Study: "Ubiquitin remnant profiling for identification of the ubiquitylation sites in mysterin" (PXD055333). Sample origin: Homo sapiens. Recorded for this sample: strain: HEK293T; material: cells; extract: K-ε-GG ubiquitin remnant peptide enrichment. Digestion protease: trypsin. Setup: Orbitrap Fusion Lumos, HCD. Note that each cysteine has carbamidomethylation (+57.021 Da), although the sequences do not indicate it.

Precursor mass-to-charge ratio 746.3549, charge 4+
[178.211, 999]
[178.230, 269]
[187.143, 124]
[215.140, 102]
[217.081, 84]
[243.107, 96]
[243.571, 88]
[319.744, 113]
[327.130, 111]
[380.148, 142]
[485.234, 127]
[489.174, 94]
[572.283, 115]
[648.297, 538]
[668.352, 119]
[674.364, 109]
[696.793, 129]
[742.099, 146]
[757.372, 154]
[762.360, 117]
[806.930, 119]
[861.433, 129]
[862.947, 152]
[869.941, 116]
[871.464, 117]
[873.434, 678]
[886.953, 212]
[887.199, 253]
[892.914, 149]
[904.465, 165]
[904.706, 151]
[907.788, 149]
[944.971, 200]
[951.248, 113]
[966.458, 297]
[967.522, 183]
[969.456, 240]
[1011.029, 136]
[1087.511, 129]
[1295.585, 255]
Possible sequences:
#1 QNEINNPK(gg)FNFLNPNDPYHAYYR (0.90)
Matched intensity: 25%
Backbone bonds with an ion: 6 of 22
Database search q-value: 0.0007
Protein's organism: Homo sapiens
Peak assignments:
  572.283 y4
  969.456 y7
  1295.585 y10
  648.297 y10²⁺
  757.372 y17³⁺
  243.107 b2
  485.234 b4
  696.793 y11-NH3²⁺
  742.099 p-NH3⁴⁺
  327.130 internal PND